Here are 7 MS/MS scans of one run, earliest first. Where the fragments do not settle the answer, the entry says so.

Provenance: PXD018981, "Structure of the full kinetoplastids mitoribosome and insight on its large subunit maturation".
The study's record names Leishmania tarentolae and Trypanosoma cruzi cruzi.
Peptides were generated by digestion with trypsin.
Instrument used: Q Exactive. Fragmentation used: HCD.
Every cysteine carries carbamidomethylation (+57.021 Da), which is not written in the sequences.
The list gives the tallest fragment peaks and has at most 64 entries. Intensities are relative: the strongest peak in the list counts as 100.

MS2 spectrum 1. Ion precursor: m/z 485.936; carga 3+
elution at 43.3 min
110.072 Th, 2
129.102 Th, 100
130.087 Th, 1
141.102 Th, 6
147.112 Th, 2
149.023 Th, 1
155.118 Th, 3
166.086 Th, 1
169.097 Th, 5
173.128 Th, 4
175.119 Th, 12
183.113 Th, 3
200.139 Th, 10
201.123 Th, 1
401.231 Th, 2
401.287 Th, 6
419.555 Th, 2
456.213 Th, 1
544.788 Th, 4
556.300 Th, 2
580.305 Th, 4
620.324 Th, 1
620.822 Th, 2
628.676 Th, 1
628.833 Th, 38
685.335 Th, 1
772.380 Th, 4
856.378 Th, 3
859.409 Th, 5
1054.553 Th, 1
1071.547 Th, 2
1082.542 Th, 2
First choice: AKPASAEERDILR
Confidence: 0.98
Cleavages seen: 6 of 12
Marked peaks:
| m/z | ion |
|---|---|
| 175.12 | y1+ +R |
| 401.29 | y3+ +IL |
| 401.23 | y6++ +ERD |
| 544.79 | y9++ +SAE |
| 580.31 | y10++ +A |
| 628.83 | y11++ +P |
| 419.56 | y11+++ |
| 200.14 | b2+ +AK |
| 1071.55 | y9-NH3+ |
| 620.32 | y11-NH3++ |
| 183.11 | b2-NH3+ |
| 620.82 | y11-NH3++ M+1 |

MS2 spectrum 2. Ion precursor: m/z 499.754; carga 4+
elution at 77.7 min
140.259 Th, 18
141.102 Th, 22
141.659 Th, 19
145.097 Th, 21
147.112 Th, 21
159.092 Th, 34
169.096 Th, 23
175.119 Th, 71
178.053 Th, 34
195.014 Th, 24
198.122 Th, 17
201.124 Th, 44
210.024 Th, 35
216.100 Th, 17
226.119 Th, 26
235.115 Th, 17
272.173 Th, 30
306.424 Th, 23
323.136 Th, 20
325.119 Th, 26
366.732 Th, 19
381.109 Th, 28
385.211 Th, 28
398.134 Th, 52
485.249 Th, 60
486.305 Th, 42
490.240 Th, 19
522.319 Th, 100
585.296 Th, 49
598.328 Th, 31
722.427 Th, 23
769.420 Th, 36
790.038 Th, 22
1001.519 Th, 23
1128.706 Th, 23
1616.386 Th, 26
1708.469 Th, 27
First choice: unassigned

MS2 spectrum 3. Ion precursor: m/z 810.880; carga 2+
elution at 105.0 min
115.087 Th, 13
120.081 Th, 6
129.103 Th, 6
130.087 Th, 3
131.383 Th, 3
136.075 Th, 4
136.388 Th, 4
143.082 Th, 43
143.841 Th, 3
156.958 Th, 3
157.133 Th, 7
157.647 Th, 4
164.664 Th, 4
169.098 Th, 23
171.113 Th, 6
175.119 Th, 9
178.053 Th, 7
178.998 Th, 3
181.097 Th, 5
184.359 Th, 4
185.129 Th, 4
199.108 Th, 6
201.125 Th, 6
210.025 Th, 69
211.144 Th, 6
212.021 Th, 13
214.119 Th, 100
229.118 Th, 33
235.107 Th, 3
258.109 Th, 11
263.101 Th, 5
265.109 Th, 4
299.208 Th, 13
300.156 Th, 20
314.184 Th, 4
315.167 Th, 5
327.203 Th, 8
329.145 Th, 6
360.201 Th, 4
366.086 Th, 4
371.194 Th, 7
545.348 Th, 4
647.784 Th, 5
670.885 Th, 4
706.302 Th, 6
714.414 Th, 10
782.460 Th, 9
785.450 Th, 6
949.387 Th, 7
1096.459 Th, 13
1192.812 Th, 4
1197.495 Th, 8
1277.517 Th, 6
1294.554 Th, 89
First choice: no peptide assigned

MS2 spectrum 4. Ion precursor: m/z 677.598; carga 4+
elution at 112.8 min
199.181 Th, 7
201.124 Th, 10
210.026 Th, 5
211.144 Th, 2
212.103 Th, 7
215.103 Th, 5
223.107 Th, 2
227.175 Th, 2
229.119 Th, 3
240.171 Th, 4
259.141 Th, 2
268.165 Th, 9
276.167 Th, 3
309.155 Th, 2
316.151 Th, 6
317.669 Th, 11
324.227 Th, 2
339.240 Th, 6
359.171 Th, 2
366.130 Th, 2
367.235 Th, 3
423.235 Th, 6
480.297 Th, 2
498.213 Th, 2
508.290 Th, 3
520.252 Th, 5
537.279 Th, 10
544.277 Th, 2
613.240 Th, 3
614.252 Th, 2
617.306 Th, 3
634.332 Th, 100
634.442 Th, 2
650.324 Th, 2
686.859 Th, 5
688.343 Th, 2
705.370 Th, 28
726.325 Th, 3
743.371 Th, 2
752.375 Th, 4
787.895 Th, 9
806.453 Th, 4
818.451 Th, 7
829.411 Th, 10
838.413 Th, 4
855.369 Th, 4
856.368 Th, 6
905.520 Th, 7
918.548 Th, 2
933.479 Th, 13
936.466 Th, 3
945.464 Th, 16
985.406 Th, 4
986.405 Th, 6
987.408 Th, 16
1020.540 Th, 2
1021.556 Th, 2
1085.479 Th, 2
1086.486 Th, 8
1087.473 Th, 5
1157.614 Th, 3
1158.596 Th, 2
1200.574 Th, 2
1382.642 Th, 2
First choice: unidentified
Seems to contain ions of: GPIVMELDCYR, charge 2, m/z 676.82; its peaks: b3+ 268.17, b4+ 367.24, y3+ 498.21, y4+ 613.24, y5+ 726.33, y6+ 855.37, y7+ 986.41, y8+ 1085.48

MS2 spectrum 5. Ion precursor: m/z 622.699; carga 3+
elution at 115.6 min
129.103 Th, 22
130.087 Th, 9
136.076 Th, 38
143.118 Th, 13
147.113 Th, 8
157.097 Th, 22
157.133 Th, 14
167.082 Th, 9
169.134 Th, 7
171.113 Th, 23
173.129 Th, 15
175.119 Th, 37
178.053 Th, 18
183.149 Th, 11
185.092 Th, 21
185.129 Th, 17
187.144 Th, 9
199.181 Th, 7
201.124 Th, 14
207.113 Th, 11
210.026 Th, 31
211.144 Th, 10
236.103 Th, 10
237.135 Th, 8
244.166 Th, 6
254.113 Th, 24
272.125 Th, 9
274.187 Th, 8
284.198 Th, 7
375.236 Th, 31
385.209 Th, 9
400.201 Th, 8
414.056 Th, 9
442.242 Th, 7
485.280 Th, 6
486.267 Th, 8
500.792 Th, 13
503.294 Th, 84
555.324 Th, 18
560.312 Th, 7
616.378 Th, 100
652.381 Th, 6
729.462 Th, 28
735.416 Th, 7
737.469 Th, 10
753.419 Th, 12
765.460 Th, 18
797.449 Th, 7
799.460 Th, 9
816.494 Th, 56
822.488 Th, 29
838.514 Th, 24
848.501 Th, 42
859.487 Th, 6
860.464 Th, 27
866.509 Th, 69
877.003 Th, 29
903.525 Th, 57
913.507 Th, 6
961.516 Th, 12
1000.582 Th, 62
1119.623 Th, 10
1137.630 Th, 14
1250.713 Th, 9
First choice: unassigned

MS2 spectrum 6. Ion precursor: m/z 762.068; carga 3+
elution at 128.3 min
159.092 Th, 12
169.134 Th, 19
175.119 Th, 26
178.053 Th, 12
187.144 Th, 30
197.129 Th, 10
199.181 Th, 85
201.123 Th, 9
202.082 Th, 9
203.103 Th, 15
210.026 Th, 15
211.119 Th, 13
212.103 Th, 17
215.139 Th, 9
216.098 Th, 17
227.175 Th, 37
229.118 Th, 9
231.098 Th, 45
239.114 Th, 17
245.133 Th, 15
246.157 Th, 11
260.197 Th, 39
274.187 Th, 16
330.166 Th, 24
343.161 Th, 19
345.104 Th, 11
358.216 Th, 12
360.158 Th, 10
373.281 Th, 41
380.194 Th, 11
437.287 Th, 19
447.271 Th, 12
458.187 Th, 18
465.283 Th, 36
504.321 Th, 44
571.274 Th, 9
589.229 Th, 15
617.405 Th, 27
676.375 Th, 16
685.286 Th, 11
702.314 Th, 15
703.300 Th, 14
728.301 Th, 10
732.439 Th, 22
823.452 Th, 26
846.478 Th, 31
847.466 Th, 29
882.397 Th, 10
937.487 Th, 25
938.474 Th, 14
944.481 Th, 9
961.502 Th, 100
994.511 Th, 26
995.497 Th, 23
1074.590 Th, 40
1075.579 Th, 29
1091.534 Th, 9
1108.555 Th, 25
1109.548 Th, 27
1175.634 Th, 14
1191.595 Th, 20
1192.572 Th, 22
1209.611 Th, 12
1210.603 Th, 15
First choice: no peptide assigned
Seems to contain ions of: IITHPNFNGNTLDNDIMLIK, charge 3, m/z 761.73; its peaks: b2+ 227.18, y2+ 260.20, y3+ 373.28, b4+ 465.28, y4+ 504.32, y5+ 617.41, b6+ 676.38, b7+ 823.45, y7+ 846.48, b8+ 937.49, y8+ 961.50, b9+ 994.51, y9+ 1074.59, b10+ 1108.56, y10+ 1175.63

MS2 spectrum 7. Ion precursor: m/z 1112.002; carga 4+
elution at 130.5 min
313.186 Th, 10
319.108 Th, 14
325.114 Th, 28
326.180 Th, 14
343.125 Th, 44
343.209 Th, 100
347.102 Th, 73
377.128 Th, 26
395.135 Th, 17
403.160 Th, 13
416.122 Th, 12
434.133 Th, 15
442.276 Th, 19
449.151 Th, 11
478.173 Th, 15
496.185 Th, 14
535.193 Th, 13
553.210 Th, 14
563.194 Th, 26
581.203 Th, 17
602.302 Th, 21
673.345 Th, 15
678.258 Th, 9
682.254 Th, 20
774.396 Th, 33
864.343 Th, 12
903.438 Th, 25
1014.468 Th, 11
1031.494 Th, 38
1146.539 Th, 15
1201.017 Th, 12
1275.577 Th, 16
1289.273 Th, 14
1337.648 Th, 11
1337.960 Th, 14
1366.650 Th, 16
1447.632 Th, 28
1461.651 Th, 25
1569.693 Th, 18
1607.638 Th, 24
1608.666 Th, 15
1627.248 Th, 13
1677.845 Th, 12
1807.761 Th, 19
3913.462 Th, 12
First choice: unidentified